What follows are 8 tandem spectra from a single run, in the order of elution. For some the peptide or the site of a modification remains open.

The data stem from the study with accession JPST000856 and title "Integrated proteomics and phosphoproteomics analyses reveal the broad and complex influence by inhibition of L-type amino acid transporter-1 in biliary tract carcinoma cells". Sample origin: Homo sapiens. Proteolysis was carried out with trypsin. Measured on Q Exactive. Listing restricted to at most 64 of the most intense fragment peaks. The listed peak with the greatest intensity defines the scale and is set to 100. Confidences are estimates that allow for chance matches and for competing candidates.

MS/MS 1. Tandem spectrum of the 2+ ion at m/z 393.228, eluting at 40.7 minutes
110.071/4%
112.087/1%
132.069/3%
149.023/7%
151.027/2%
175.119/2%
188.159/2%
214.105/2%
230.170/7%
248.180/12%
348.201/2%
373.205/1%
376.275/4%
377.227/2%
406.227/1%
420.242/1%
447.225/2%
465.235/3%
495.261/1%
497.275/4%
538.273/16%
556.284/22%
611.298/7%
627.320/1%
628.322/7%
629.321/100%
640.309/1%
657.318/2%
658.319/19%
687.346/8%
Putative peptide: unidentified

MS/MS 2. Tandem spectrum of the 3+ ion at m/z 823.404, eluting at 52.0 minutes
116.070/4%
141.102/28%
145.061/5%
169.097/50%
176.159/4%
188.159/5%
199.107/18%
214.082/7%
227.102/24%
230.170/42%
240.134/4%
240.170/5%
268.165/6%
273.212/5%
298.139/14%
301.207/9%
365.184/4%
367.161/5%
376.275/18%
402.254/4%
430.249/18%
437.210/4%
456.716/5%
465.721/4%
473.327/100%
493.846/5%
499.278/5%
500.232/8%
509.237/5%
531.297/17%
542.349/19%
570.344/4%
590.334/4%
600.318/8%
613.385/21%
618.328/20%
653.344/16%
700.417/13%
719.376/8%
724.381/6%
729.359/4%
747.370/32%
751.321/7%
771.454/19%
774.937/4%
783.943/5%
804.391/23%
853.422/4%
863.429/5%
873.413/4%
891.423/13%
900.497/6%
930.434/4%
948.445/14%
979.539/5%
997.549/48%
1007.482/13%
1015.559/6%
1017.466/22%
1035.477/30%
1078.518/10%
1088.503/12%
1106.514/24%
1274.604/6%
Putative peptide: [+229.1629]-AETSEGSGSAPAVPEASAS[+79.9663]PK[+229.1629] (prob. 99%)
Explained intensity: 86% | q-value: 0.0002 | Protein: Methyl-CpG-binding protein 2 (MECP2, P51608) | Order not fixed by the main ion series: P11-A12, V13-S19
Fragment assignments: 141.102 = AP-CO internal, 145.061 = GS internal, 169.097 = AP internal, 199.107 = PE-CO internal, 227.102 = PE internal, 230.170 = intact tag, 240.134 = APA internal, 268.165 = PAV internal, 273.212 = a1, 298.139 = PEA internal, 301.207 = b1, 376.275 = y1, 402.254 = a2, 430.249 = b2, 473.327 = y2, 499.278 = y8-H3PO4++, 531.297 = b3, 542.349 = y3-H3PO4, 590.334 = a4, 600.318 = b4-H2O, 613.385 = y4-H3PO4, 618.328 = b4, 700.417 = y5-H3PO4, 719.376 = a5, 729.359 = b5-H2O, 747.370 = b5, 771.454 = y6-H3PO4, 804.391 = b6, 863.429 = a7, 873.413 = b7-H2O, 891.423 = b7, 900.497 = y7-H3PO4, 930.434 = b8-H2O, 948.445 = b8, 997.549 = y8-H3PO4, 1007.482 = a9, 1017.466 = b9-H2O, 1035.477 = b9, 1078.518 = a10, 1088.503 = b10-H2O, 1106.514 = b10, 1274.604 = b12

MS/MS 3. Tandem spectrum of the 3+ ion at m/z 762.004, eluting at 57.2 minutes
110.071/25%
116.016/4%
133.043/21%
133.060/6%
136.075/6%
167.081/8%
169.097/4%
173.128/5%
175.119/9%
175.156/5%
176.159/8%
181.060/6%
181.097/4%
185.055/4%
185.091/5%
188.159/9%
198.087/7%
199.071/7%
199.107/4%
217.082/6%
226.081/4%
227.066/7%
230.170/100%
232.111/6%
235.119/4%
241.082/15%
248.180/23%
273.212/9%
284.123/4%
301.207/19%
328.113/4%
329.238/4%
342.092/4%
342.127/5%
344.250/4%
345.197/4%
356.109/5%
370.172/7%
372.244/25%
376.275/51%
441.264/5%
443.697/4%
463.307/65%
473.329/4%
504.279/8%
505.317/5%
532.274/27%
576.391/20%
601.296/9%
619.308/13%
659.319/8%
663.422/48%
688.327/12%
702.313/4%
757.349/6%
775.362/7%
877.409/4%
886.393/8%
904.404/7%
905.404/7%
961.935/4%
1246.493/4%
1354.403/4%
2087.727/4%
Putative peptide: unidentified

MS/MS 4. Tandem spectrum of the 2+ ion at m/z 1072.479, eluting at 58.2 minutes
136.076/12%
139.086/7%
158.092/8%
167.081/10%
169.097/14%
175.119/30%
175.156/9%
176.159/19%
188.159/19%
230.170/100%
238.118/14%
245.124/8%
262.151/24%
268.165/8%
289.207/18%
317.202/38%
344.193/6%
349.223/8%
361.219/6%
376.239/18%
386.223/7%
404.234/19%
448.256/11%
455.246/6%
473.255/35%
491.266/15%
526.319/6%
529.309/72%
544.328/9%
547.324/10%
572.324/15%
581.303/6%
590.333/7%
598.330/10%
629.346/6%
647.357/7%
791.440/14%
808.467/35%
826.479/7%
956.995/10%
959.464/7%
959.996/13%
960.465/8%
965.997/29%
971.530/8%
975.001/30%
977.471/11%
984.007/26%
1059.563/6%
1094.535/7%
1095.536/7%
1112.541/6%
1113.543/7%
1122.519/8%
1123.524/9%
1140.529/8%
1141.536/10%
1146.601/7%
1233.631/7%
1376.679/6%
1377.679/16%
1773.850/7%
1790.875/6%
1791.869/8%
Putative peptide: [+229.1629]-SSSVGS[+79.9663]SSSYPIS[+79.9663]PAVSR (prob. 50%); [+229.1629]-SSSVGSS[+79.9663]SSYPIS[+79.9663]PAVSR (prob. 15%); [+229.1629]-SSSVGSSSS[+79.9663]YPIS[+79.9663]PAVSR (prob. 15%); [+229.1629]-SSSVGSSS[+79.9663]SYPIS[+79.9663]PAVSR (prob. 15%)
The doubt is over which residue is modified.
Protein: Plectin (PLEC, Q15149)
Fragment assignments, assuming the first: 136.076 = imm. Y, 158.092 = y1-NH3, 169.097 = PA internal, 175.119 = y1, 230.170 = intact tag, 245.124 = y2-NH3, 262.151 = y2, 268.165 = PAV internal, 289.207 = a1, 317.202 = b1, 344.193 = y3-NH3, 361.219 = y3, 376.239 = a2, 386.223 = b2-H2O, 404.234 = b2, 473.255 = b3-H2O, 491.266 = b3, 529.309 = y5, 572.324 = b4-H2O, 590.333 = b4, 598.330 = y6-H3PO4, 629.346 = b5-H2O, 647.357 = b5, 808.467 = y8-H3PO4, 971.530 = y9-H3PO4, 977.471 = b9-H3PO4, 1140.529 = b10-H3PO4, 1141.536 = b10-H3PO4 13C

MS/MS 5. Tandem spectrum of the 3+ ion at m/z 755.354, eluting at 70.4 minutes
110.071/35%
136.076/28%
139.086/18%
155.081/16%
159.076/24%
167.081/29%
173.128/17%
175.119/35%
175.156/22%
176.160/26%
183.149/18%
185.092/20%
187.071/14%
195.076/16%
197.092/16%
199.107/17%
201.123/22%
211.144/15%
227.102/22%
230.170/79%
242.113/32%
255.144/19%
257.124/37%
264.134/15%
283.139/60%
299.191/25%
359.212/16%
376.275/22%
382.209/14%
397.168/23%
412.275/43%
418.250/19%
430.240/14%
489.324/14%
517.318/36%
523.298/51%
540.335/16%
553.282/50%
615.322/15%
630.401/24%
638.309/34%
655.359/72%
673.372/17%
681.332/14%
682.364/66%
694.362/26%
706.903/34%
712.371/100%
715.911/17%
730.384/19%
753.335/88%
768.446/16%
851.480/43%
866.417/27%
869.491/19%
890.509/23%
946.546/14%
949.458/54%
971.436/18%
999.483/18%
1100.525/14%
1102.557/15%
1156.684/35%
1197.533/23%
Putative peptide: unassigned

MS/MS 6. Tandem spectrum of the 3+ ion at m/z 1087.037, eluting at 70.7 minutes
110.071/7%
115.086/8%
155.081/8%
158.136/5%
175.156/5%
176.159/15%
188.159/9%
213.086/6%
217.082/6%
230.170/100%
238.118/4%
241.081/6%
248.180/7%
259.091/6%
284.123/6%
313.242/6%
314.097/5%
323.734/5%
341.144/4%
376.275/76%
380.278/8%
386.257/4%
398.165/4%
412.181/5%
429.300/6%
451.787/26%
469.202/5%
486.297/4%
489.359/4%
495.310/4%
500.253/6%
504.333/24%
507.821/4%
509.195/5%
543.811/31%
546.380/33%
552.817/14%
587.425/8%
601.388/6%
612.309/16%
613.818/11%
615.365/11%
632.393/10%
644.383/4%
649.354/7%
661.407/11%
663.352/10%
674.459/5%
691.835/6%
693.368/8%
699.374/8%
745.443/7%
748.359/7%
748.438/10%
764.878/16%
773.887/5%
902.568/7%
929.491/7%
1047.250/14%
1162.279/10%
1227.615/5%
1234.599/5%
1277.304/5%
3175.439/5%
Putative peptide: unknown

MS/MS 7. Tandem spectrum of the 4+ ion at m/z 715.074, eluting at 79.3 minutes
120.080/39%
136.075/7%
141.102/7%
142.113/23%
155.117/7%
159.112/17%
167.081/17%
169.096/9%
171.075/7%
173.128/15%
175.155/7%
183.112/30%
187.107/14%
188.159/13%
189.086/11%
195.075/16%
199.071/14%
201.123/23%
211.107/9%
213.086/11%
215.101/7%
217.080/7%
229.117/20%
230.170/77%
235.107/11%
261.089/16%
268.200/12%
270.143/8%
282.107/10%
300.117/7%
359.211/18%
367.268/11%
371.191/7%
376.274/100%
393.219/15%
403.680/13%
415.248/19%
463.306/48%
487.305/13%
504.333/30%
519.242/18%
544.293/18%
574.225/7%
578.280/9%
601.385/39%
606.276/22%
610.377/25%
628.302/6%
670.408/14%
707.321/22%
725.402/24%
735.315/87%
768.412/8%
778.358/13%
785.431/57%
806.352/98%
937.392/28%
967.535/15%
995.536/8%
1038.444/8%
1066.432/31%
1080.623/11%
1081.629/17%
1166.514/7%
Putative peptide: [+229.1629]-EC[+57.0215]SEAMEVETSVIS[+79.9663]IDS[+79.9663]PQK[+229.1629] (prob. 45%); [+229.1629]-EC[+57.0215]SEAMEVETS[+79.9663]VISIDS[+79.9663]PQK[+229.1629] (prob. 30%); [+229.1629]-EC[+57.0215]SEAMEVET[+79.9663]SVISIDS[+79.9663]PQK[+229.1629] (prob. 20%)
The doubt is over which residue is modified.
Protein: TP53-binding protein 1 (TP53BP1, Q12888)
Fragment assignments, assuming the first: 159.112 = SV-CO internal, 169.096 = SV-H2O internal, 171.075 = TS-H2O internal, 187.107 = SV internal, 189.086 = TS internal, 199.071 = SE-H2O internal, 201.123 = EV-CO internal, 211.107 = EV-H2O internal, 217.080 = SE internal, 229.117 = EV internal, 230.170 = intact tag, 261.089 = ME internal, 359.211 = b1, 376.274 = y1, 393.219 = y5-H3PO4++, 487.305 = y2-NH3, 504.333 = y2, 519.242 = b2, 578.280 = a3, 601.385 = y3, 606.276 = b3, 670.408 = y4-H3PO4, 707.321 = a4, 735.315 = b4, 778.358 = a5, 785.431 = y5-H3PO4, 806.352 = b5, 937.392 = b6, 1038.444 = a7, 1066.432 = b7

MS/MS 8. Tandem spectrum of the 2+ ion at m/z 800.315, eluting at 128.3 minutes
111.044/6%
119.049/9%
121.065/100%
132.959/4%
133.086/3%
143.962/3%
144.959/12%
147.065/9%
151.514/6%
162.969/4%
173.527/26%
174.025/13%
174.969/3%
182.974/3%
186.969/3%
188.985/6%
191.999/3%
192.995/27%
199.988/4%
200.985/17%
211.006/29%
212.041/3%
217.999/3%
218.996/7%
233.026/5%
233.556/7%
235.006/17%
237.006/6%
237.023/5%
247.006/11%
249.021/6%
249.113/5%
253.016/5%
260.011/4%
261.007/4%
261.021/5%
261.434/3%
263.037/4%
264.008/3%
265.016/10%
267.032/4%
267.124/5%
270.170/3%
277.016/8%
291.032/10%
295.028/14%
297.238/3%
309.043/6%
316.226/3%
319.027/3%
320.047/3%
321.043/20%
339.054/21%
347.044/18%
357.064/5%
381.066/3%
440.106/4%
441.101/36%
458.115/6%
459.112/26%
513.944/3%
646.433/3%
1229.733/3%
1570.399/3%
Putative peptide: no confident match